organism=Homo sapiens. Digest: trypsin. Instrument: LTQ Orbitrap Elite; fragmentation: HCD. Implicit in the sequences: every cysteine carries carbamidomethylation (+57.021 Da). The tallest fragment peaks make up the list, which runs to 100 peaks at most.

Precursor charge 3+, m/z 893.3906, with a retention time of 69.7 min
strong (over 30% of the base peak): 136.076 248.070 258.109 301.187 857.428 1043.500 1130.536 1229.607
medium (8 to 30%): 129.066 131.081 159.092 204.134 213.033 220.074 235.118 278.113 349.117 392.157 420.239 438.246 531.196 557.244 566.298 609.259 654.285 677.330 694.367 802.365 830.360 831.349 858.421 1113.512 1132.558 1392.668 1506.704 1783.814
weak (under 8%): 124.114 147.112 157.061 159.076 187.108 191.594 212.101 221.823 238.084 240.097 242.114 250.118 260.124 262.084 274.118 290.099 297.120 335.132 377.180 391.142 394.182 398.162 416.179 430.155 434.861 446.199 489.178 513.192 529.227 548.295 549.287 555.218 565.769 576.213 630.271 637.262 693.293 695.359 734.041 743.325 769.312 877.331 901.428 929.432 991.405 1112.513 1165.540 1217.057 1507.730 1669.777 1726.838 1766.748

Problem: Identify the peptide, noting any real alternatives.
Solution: SCTGTSSDVGGYNYVSWYQQHPGK
Confidence: 99%
Alternatives: none

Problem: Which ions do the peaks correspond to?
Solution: internal TG-28 131.081 | immonium Y 136.076 | y1 147.112 | internal TG 159.076 | immonium W 159.092 | y2-17 187.108 | y2 204.134 | a2 220.074 | internal HP 235.118 | internal TGT-18 242.114 | b2 248.070 | internal YN-28 250.118 | internal TGT 260.124 | internal CT 262.084 | internal SW 274.118 | internal YN 278.113 | internal SSD 290.099 | y3 301.187 | internal GYN 335.132 | b3 349.117 | internal NYV 377.180 | internal GGYN 392.157 | internal QQH 394.182 | y4 438.246 | b5-18 489.178 | internal YQQH 557.244 | y9(2+) 565.769 | y5 566.298 | b6-18 576.213 | y6-17 677.330 | y6 694.367 | y7 857.428 | b9-18 877.331 | y8 1043.500 | y9-18 1112.513 | y9-17 1113.512 | y9 1130.536 | y21(2+) 1165.540 | y10 1229.607 | y11 1392.668 | y12 1506.704 | y13 1669.777 | y15 1783.814

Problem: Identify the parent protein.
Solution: Immunoglobulin lambda variable 2-8 (IGLV2-8, P01709), residues 40 to 63 (shared; other genes: 2).